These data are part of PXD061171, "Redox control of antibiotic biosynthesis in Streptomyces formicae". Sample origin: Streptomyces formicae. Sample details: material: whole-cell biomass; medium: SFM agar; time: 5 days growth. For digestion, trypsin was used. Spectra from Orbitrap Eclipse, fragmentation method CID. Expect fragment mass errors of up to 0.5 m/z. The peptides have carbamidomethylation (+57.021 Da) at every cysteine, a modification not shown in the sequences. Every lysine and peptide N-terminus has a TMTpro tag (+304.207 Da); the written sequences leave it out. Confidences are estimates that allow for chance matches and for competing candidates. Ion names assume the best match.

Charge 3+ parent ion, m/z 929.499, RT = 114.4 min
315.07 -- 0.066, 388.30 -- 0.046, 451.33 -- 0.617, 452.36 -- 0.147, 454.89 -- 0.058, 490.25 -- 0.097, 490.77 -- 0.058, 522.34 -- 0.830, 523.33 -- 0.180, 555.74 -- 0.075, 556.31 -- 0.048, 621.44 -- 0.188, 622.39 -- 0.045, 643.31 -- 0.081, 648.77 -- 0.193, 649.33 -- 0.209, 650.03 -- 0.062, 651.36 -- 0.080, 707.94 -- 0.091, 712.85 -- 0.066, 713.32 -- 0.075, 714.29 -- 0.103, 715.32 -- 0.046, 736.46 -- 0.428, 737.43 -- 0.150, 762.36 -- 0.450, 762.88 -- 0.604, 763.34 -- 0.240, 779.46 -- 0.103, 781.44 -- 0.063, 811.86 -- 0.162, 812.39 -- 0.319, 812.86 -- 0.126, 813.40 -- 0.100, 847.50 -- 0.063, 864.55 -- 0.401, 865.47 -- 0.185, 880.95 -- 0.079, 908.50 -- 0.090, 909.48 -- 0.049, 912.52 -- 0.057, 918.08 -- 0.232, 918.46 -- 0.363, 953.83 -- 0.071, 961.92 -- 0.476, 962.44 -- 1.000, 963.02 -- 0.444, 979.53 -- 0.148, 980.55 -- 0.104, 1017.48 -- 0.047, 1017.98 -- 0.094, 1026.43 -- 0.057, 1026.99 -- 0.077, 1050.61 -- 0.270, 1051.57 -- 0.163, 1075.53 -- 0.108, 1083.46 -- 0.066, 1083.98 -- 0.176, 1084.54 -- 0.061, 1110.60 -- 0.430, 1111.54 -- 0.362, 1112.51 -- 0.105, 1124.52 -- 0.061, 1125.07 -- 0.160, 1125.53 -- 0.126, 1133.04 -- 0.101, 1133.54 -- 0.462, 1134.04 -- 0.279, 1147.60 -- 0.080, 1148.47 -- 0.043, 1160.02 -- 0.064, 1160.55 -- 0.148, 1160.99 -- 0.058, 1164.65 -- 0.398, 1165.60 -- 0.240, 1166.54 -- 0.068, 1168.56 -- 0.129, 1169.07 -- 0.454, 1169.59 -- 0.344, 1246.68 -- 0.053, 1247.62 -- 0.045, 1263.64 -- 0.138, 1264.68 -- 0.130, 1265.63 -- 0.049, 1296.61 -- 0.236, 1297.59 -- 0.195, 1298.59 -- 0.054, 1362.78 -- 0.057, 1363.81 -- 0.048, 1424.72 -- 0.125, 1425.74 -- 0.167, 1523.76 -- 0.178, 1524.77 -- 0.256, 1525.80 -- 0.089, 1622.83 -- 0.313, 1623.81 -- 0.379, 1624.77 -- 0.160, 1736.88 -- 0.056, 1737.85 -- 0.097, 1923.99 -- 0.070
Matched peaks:
- y1 +K, 451.33
- y2 +A, 522.34
- y3 +V, 621.44
- y4 +D, 736.46
- y5 +Q, 864.55
- y6 +W, 1050.61
- y7 +N, 1164.65
- y8 +V, 1263.64
- y9 +V, 1362.78
- b4, 779.46
- b5 +E, 908.50
- b6 +A, 979.53
- b6²⁺, 490.25
- b7 +M, 1110.60
- b8 +W, 1296.61
- b9 +Q, 1424.72
- b9²⁺, 712.85
- b10 +V, 1523.76
- b10²⁺, 762.88
- b11 +V, 1622.83
- b11²⁺, 812.39
- b12 +N, 1736.88
- b13²⁺ +W, 962.44
- b15²⁺ +QD, 1083.98
- b16²⁺ +V, 1133.54
- b17²⁺ +A, 1169.07
- y5-NH3, 847.50
- y7-NH3, 1147.60
- y8-NH3, 1246.68
- b3-NH3 or b8²⁺, 649.33
- y1 iso1, 452.36
- y2 iso1, 523.33
- y3 iso1, 622.39
- y4 iso1, 737.43
- y5 iso1, 865.47
- b5 iso1, 909.48
- b6 iso1, 980.55
- y6 iso1, 1051.57
- b7 iso1, 1111.54
- y7-NH3 iso1, 1148.47
- y7 iso1, 1165.60
- y8-NH3 iso1, 1247.62
- y8 iso1, 1264.68
- b8 iso1, 1297.59
- y9 iso1, 1363.81
- b11 iso1, 1623.81
Best match: VDFIEAMWQVVNWQDVAK
Est. probability: 99%
Modifications: only the fixed ones
Calculated monoisotopic mass: 2785.4759 Da
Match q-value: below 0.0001
Precursor neutral mass: 2785.475 Da